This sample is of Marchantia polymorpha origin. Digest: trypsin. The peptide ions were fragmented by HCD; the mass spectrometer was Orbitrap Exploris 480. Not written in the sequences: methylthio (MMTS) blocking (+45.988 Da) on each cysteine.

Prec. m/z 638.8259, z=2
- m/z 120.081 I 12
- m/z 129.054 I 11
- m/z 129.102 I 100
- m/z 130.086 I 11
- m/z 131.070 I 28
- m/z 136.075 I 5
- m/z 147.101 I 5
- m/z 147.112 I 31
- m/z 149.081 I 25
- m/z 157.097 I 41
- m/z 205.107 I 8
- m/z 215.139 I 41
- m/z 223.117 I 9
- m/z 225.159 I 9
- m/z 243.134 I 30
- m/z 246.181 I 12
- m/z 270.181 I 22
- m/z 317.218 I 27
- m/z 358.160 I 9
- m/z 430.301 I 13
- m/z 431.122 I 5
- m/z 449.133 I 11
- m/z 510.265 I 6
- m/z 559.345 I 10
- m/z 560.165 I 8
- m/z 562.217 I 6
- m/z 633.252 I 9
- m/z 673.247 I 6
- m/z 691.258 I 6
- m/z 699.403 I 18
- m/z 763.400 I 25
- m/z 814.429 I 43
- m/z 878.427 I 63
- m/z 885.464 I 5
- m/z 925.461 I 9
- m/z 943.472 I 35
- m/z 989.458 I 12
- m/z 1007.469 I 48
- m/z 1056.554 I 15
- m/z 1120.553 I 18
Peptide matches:
1. GVLEDGM[+15.9949]EIAVK (firm)
Modifications: oxidation on M7 | Chemical formula: C54H93N13O20S | Order taken from the database: G1-V2, G6-M7
Peak identities: 129.102 a(2); 130.086 y(1)-17; 147.112 y(1); 157.097 b(2); 215.139 internal LE-28; 243.134 internal LE; 246.181 y(2); 270.181 b(3); 317.218 y(3); 358.160 internal LED; 430.301 y(4); 449.133 internal EDGM[+15.9949]; 559.345 y(5); 699.403 y(7)-64; 763.400 y(7); 814.429 y(8)-64; 878.427 y(8); 943.472 y(9)-64; 989.458 y(9)-18; 1007.469 y(9); 1056.554 y(10)-64; 1120.553 y(10)